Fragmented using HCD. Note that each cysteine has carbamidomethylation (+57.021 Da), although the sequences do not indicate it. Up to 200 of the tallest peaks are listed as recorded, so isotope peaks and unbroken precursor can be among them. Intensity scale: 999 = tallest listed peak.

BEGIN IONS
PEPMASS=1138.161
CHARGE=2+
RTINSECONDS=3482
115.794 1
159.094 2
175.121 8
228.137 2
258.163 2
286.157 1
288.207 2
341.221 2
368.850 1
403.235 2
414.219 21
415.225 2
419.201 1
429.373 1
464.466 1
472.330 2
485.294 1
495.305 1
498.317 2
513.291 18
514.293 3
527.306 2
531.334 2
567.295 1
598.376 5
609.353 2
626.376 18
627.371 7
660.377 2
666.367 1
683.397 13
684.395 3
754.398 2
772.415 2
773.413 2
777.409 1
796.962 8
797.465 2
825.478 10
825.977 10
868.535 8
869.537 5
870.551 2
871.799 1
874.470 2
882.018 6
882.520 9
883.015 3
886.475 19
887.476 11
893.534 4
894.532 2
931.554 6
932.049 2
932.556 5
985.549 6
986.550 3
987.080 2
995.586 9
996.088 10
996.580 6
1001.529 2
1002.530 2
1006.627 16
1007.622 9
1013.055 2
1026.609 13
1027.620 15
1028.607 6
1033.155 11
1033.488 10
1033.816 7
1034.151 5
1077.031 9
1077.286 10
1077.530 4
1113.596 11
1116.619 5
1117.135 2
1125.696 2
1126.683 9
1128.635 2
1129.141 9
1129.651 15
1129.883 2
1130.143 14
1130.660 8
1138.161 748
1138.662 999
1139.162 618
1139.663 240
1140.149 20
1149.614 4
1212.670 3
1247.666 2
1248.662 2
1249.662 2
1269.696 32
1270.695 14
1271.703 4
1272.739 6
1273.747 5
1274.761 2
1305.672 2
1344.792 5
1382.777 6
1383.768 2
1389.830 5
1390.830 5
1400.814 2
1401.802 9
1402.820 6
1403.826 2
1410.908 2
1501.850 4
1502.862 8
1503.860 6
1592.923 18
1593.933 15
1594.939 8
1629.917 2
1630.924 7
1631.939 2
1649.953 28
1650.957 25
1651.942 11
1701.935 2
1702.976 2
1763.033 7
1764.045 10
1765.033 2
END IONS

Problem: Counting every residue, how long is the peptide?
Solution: Residue count: 20.

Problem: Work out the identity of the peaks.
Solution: y1 (175.121), y3 (403.235), y4 (531.334), y5 (660.377), y11 (1269.696), y12 (1382.777), y14 (1592.923), y14^2+ (796.962), y15 (1649.953), y15^2+ (825.478), y16 (1763.033), y16^2+ (882.018), y17^2+ (931.554), y18^2+ (995.586), b2 (286.157), b3 (414.219), b4 (513.291), b5 (626.376), b6 (683.397), b8 (893.534), b9 (1006.627), y18-17^2+ (987.080), b5-17 (609.353), b6-17 (666.367), a2 (258.163), a4 (485.294), a5 (598.376), p-18^2+ (1129.141), p-17^2+ (1129.651), int(VQ) (228.137), int(QVL) (341.221), immonium W (159.094), b3 isotope (415.225), b4 isotope (514.293), b6 isotope (684.395), y14^2+ isotope (797.465), y15^2+ isotope (825.977), y16^2+ isotope (882.520), y16^2+ 2nd isotope (883.015), b8 isotope (894.532), y17^2+ isotope (932.049), y18^2+ isotope (996.088), b9 isotope (1007.622), p-17^2+ isotope (1130.143), y11 isotope (1270.695), y11 2nd isotope (1271.703), y14 isotope (1593.933), y14 2nd isotope (1594.939), y15 isotope (1650.957), y16 isotope (1764.045)

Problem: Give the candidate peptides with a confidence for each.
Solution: WVQVLGPLIGVQ[Deamidated]VPKEKVER
Confidence: 99%

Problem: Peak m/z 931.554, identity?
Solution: mz=931.554; ion=y17^2+; description=the last 17 residues (VLGPLIGVQVPKEKVER), charge 2+